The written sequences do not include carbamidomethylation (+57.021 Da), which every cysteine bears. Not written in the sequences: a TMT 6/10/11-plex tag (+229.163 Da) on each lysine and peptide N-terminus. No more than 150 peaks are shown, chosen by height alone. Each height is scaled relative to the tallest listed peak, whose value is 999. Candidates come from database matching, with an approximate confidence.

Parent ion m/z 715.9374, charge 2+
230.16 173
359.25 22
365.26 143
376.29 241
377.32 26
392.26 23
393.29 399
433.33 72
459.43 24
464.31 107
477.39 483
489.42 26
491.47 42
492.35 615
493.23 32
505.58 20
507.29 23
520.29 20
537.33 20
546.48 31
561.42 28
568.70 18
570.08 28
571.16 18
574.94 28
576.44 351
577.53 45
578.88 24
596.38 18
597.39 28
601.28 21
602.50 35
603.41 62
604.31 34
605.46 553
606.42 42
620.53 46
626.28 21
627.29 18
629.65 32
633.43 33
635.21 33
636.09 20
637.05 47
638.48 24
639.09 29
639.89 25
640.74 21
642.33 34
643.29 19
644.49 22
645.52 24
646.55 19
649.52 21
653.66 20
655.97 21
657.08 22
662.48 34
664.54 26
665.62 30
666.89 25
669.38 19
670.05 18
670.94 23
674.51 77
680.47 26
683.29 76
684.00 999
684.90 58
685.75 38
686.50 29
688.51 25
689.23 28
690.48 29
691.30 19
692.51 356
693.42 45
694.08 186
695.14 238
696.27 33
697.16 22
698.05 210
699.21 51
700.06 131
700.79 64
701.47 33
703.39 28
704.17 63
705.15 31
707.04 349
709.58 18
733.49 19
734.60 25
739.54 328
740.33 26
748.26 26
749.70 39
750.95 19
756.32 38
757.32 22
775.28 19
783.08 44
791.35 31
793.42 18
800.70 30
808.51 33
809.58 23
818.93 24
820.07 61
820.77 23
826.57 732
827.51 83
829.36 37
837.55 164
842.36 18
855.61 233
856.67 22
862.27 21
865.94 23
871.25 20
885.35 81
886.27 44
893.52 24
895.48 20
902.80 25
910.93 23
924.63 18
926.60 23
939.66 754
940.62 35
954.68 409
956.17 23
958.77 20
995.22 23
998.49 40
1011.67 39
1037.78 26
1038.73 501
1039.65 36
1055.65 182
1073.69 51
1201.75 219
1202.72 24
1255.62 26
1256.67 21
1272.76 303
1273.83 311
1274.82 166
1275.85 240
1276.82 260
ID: YVLSYVTK
Confidence: 0.99
PTMs: only the fixed ones | Chemical formula: C63[13C]8H113N11[15N]2O17 | Theoretical neutral mass: 1429.8586 Da | Mass error: +1.1 ppm | Bond coverage: 7 of 7 | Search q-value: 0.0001 | Organism: Homo sapiens | Measured neutral mass: 1429.860 Da
Ion assignments: 365.26 a_1; 376.29 y_1; 377.32 y_1 13C; 393.29 b_1; 459.43 y_2-H2O; 464.31 a_2; 477.39 y_2; 492.35 b_2; 493.23 b_2 13C; 576.44 y_3; 605.46 b_3; 606.42 b_3 13C; 674.51 b_4-H2O; 692.51 b_4; 693.42 b_4 13C; 707.04 precursor-H2O 2+; 739.54 y_4; 808.51 y_5-H2O; 826.57 y_5; 827.51 y_5 13C; 837.55 b_5-H2O; 855.61 b_5; 856.67 b_5 13C; 939.66 y_6; 940.62 y_6 13C; 954.68 b_6; 1038.73 y_7; 1039.65 y_7 13C; 1055.65 b_7

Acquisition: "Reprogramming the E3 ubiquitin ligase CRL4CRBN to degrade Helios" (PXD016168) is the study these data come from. The sample derives from Homo sapiens. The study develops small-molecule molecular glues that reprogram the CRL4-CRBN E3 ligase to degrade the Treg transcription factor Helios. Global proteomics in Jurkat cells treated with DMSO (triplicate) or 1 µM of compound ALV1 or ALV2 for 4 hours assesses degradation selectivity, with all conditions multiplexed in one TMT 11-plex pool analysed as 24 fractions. Experimental condition: run type: fraction series; strain: Jurkat; material: cells; health: T-cell acute lymphoblastic leukemia cell line; time: 4 hours; tmt channels: vehicle (DMSO) x3, ALV1 1 µM, ALV2 1 µM; fraction: 14. Digestion enzyme: trypsin. The instrument in this experiment was Orbitrap Fusion Lumos; ions were fragmented by CID. Expect fragment mass errors of up to 0.5 m/z.